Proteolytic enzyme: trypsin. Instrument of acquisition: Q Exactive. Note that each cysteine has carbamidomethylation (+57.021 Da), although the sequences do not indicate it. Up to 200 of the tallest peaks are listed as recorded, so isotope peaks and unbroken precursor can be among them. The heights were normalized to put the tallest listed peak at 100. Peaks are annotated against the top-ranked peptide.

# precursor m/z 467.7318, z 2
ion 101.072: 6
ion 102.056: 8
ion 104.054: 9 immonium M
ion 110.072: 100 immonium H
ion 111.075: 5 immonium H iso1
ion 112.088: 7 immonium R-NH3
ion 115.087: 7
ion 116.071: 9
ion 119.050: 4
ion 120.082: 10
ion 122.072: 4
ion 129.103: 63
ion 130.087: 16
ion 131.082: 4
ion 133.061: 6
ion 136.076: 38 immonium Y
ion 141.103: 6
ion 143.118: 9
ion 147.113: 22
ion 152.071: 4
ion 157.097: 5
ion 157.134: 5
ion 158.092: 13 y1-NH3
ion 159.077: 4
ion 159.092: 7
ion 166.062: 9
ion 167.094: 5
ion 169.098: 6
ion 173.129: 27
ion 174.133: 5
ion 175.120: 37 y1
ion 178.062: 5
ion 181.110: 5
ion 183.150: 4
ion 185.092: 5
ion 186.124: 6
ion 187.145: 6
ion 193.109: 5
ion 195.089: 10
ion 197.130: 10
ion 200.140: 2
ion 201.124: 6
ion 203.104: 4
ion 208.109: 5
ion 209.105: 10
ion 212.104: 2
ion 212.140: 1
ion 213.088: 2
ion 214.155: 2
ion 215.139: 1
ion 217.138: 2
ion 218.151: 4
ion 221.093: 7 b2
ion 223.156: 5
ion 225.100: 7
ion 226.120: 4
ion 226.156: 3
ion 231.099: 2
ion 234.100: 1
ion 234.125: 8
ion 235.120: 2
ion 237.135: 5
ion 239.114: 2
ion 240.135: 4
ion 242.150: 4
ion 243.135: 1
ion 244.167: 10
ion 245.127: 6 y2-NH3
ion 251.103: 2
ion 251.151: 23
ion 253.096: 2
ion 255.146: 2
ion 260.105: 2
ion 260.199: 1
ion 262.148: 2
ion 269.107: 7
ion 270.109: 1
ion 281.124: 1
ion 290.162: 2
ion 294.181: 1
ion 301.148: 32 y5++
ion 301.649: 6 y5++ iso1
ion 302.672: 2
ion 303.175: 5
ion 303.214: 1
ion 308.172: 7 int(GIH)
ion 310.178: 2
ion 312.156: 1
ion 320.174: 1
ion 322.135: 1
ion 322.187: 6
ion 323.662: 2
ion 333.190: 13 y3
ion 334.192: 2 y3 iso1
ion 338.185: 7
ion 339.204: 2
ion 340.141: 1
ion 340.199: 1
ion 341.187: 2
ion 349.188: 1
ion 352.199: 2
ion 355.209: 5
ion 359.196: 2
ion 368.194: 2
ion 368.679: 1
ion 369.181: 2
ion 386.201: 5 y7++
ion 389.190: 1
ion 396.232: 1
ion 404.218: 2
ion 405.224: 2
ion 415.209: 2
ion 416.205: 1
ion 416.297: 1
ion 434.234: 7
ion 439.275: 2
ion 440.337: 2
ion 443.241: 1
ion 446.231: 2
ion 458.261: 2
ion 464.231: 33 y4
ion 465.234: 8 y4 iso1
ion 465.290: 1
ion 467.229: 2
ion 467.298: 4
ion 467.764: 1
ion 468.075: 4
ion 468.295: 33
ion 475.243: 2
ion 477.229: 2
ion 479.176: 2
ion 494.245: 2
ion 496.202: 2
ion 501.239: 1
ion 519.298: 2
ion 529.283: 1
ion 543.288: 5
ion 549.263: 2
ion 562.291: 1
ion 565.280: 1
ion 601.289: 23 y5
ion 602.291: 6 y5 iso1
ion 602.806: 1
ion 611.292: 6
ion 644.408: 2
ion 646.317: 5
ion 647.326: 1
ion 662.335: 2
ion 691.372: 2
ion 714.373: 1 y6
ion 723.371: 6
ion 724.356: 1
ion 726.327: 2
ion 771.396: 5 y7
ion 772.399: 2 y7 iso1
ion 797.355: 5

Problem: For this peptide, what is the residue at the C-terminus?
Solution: Arginine (R).

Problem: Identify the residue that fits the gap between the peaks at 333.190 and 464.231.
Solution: The peaks are 131.041 apart, matching methionine (M) with residue mass 131.040.

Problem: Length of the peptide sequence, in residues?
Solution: The peptide has 8 residues.

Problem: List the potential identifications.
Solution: YGIHMASR (99%)

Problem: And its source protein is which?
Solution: Uncharacterized protein (NCU05219, V5IP34), residues 201 to 208.

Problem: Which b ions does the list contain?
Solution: b2.